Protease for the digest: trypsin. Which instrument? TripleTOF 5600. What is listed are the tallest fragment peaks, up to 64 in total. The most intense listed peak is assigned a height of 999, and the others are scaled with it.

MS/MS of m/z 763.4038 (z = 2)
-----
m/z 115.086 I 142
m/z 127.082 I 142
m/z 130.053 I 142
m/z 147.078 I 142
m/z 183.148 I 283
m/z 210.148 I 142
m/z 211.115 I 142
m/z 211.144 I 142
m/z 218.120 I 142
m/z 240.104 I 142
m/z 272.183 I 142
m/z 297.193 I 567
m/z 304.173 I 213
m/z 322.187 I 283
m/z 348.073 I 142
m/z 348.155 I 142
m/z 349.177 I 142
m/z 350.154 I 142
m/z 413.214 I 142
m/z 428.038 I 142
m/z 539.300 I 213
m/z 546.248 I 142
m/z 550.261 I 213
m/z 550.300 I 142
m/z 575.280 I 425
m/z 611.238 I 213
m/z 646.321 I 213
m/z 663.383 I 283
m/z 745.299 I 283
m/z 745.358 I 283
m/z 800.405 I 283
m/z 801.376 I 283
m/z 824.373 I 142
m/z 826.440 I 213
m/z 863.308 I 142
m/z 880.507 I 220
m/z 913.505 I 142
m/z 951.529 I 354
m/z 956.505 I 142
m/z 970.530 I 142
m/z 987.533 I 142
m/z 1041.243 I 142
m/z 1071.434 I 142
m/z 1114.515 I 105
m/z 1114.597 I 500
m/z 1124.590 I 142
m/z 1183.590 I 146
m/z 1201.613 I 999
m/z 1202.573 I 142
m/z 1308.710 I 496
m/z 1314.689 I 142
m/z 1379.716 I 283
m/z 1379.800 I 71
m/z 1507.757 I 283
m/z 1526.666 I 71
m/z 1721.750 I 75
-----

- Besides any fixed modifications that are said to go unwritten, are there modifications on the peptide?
  Modifications to report: none.

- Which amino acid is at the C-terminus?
  Q, that is, glutamine.

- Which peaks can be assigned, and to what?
    147.08 y1
  322.19 internal HIA
  539.30 y5
  575.28 b6
  646.32 b7
  951.53 y9
  987.53 b10
  1114.60 y10
  1124.59 b11
  1183.59 y11-H2O
  1201.61 y11
  1308.71 b13
  1314.69 y12
  1379.72 b14

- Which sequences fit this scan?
  GGPISYADLIHIAAQ [secure, 99%]